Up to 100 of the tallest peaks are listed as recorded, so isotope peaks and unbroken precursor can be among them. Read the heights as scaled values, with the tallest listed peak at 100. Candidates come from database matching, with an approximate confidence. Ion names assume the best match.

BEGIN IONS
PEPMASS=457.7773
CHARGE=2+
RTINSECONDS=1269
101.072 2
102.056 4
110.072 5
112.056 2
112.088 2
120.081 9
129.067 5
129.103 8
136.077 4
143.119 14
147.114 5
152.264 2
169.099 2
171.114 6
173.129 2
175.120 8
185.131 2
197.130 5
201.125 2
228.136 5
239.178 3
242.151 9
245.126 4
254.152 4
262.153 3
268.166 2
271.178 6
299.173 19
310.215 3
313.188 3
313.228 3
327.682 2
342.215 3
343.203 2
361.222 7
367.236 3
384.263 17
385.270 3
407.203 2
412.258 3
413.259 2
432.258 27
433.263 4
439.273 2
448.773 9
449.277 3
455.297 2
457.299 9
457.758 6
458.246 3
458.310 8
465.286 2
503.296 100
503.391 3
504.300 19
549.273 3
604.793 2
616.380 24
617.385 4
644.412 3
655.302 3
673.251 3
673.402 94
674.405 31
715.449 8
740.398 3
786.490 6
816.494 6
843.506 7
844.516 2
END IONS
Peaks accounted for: y1 +R at 175.120, y2 +S at 262.153, y3 +V at 361.222, y4 +A at 432.258, y5 +A at 503.296, y6 +I at 616.380, y7 +G at 673.402, y8 +L at 786.490, y9 +G at 843.506, b2 +AG at 129.067, b3 +L at 242.151, b4 +G at 299.173, b5 +I at 412.258, y2-NH3 at 245.126, b6-H2O at 465.286, a2 at 101.072, a4 at 271.178, a5 at 384.263, prec-H2O^2 at 448.773, internal GL-CO at 143.119, internal GL at 171.114, internal IA at 185.131, internal GLG at 228.136, internal GIAA at 313.188, Imm-R-NH3 at 112.088, y4 iso1 at 433.263, prec-H2O^2 iso1 at 449.277, y5 iso1 at 504.300, y6 iso1 at 617.385, y7 iso1 at 674.405, y9 iso1 at 844.516
Peptide: AGLGIAAVSR 99%
PTMs: none
Elemental formula: C39H71N13O12
Theoretical neutral mass: 913.5345 Da
Explained intensity: 75%
Protein: DNA-binding transcriptional regulator, LysR family (SAMN02745219_01245, A0A1M6EMM2)
Location: 235-244

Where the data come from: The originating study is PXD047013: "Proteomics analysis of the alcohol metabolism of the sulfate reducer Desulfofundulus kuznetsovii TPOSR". The sample was obtained from Desulfofundulus sp. TPOSR. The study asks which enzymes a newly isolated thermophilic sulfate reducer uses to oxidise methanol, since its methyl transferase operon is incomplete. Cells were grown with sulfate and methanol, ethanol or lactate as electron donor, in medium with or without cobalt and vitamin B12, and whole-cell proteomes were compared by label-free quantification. Recorded for this sample: strain: TPOSR (DSM 110707); genome: GCF_011393055.1; material: cells; treatment: lactate (20 mM) as electron donor; time: mid-exponential phase. Digestion of the proteins employed trypsin. Fragmentation by HCD; spectra measured on Orbitrap Exploris 480.